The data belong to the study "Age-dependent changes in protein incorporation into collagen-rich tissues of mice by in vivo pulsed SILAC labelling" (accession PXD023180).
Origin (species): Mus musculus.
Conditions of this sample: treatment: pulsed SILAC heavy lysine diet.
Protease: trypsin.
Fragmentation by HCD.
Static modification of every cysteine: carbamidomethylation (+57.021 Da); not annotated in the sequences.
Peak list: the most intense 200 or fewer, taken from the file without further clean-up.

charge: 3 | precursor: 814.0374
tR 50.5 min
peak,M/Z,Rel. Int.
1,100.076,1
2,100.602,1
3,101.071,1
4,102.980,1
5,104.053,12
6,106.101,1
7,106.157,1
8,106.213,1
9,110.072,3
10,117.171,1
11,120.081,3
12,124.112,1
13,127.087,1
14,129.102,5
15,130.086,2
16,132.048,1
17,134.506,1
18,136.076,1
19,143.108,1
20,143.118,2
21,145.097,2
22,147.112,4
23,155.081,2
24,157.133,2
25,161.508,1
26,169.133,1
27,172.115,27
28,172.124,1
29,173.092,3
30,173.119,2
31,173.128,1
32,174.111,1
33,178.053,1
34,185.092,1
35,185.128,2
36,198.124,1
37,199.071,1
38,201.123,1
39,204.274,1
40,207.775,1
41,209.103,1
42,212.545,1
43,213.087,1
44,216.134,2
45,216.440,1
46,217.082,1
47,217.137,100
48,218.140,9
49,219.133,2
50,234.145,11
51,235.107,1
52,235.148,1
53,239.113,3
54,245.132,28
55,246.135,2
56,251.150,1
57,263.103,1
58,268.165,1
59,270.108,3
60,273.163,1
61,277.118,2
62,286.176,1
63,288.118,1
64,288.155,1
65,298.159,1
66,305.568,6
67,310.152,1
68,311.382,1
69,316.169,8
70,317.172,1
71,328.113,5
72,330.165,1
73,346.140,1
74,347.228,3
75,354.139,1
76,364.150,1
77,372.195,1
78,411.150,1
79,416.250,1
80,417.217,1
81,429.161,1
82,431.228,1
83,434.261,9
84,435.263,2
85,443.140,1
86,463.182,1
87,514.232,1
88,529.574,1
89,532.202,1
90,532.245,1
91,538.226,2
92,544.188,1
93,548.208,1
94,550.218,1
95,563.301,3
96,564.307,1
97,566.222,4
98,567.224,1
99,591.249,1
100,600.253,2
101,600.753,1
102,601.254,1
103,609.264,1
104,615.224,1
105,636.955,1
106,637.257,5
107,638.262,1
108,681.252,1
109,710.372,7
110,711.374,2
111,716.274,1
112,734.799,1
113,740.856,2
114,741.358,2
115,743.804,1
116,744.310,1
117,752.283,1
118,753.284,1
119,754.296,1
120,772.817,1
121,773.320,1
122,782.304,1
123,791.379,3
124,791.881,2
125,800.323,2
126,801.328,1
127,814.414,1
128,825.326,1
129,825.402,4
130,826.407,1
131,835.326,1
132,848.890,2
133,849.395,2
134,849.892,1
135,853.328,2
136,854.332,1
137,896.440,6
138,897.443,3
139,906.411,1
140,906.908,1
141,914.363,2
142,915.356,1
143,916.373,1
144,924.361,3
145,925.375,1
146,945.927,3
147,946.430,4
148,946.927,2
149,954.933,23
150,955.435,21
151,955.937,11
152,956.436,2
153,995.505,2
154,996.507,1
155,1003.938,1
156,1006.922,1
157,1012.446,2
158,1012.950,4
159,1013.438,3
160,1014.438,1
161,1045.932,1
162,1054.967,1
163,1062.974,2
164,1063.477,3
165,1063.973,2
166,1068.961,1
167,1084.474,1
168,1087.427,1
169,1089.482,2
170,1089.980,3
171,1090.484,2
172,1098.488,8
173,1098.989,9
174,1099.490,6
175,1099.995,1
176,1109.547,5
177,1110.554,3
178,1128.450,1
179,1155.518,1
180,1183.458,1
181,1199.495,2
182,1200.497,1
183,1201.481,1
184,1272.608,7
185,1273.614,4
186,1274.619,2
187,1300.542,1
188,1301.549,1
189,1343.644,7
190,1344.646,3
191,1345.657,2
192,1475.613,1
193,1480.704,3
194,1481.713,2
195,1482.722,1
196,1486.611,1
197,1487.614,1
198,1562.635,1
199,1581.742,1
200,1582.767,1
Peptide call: MIATDPDDTHAYNVADFESLSK - 0.99
Mods: none | Monoisotopic mass: 2439.0900 Da | Mass error: +0.1 ppm | Matched intensity: 81% | Bond coverage: 20 of 21 | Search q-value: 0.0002 | From protein: Collagen alpha-1(XII) chain (Col12a1, Q60847) | Location: 1345-1366 | Measured neutral mass: 2439.090 Da | Order taken from the database: M1-I2
Ion assignments: imm(M) = 104.053, imm(H) = 110.072, imm(F) = 120.081, y1-18 = 129.102, y1-17 = 130.086, imm(Y) = 136.076, internal AT-28 = 145.097, y1 = 147.112, internal AT-18 = 155.081, internal IA-28 = 157.133, internal AT = 173.092, internal SL-28 = 173.128, internal DP-28 = 185.092, internal IA = 185.128, internal TD-18 = 199.071, internal SL = 201.123, internal HA = 209.103, internal DP = 213.087, y2-18 = 216.134, internal TD = 217.082, a2 = 217.137, a2 13C = 218.140, y2 = 234.145, internal AY = 235.107, y2 13C = 235.148, internal TH = 239.113, b2 = 245.132, b2 13C = 246.135, internal DF = 263.103, internal IAT-18 = 268.165, internal ATD-18 = 270.108, internal FE = 277.118, internal IAT = 286.176, internal ATD = 288.118, internal SLS = 288.155, b3-18 = 298.159, internal THA = 310.152, b3 = 316.169, b3 13C = 317.172, internal DPD = 328.113, internal ESL = 330.165, internal FES-18 = 346.140, y3 = 347.228, internal DTH = 354.139, internal FES = 364.150, y4-18 = 416.250, b4 = 417.217, internal TDPD = 429.161, y4 = 434.261, y4 13C = 435.263, internal DPDD = 443.140, internal ADFE = 463.182, b5-18 = 514.232, b5 = 532.245, y5 = 563.301, y5 13C = 564.307, internal PDDTH = 566.222, internal PDDTH 13C = 567.224, internal PDDTHA = 637.257, internal PDDTHA 13C = 638.262, y6 = 710.372, y6 13C = 711.374, y13^2 = 740.856, y13^2 13C = 741.358, y14^2 = 791.379, y14^2 13C = 791.881, y7 = 825.402, y7 13C = 826.407, y15^2 = 848.890, y15^2 13C = 849.395, y15^2 13C2 = 849.892, y8 = 896.440, y8 13C = 897.443, y16^2 = 906.411, y16^2 13C = 906.908, y17-18^2 = 945.927, y17-18^2 13C = 946.430, y17-18^2 13C2 = 946.927, y17^2 = 954.933, y17^2 13C = 955.435, y17^2 13C2 = 955.937, y17^2 13C3 = 956.436, y9 = 995.505, y9 13C = 996.507, y18^2 = 1012.446, y18^2 13C = 1012.950, y19^2 = 1062.974, y19^2 13C = 1063.477, y19^2 13C2 = 1063.973, y20-18^2 = 1089.482, y20-18^2 13C = 1089.980, y20-18^2 13C2 = 1090.484, y20^2 = 1098.488, y20^2 13C = 1098.989, y20^2 13C2 = 1099.490, y20^2 13C3 = 1099.995, y10 = 1109.547, y10 13C = 1110.554, y11 = 1272.608, y11 13C = 1273.614, y11 13C2 = 1274.619, y12 = 1343.644, y12 13C = 1344.646, y12 13C2 = 1345.657, y13 = 1480.704, y13 13C = 1481.713, y13 13C2 = 1482.722, y14 = 1581.742